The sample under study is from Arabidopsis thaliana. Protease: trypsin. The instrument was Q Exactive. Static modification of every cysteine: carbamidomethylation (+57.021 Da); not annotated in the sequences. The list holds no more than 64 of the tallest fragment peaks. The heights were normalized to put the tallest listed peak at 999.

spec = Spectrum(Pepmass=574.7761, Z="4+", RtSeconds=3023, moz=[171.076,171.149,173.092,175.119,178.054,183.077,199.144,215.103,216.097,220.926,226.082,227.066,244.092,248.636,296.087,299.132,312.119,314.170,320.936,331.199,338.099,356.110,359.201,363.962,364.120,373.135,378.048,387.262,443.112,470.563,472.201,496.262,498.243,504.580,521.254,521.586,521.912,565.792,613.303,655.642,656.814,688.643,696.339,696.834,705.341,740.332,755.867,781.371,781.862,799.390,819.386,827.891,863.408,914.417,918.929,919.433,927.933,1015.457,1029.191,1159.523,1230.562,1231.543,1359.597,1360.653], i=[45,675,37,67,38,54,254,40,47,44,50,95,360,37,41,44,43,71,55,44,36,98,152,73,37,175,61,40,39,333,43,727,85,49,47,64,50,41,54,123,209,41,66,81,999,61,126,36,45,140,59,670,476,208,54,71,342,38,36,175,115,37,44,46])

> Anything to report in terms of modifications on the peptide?
No modifications to list.

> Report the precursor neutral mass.
The value is 2295.075 Da, the product of (m/z − 1.00728) and 4.

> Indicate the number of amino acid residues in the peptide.
Peptide length = 21 residues.

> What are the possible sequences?
VVDQEAGSTPSTLRDEDHPSR
ID confidence: almost certain, 99%

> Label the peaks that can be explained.
171.149 is a2 | 175.119 is y1 | 199.144 is b2 | 215.103 is VD internal | 216.097 is AGS internal | 244.092 is DQ internal | 248.636 is y4 2+ | 314.170 is b3 | 359.201 is y3 | 373.135 is DQE internal | 470.563 is y12 3+ | 472.201 is VDQE internal | 496.262 is y4 | 613.303 is y10 2+ | 656.814 is y11 2+ | 696.339 is y12-H2O 2+ | 696.834 is y12-NH3 2+ | 705.341 is y12 2+ | 740.332 is y6 | 755.867 is y13 2+ | 819.386 is y15-NH3 2+ | 827.891 is y15 2+ | 863.408 is y16 2+ | 918.929 is y17-H2O 2+ | 919.433 is y17-H2O 2+ M+1 | 927.933 is y17 2+

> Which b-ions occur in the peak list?
b2 and b3.

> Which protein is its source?
Probable aquaporin NIP7-1 (NIP7-1, Q8LAI1), residues 9 to 29.

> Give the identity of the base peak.
m/z 705.341 corresponds to y12 2+, i.e. the last 12 residues (PSTLRDEDHPSR), charge 2+.

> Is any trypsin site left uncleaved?
The number of missed sites is 1: after R14.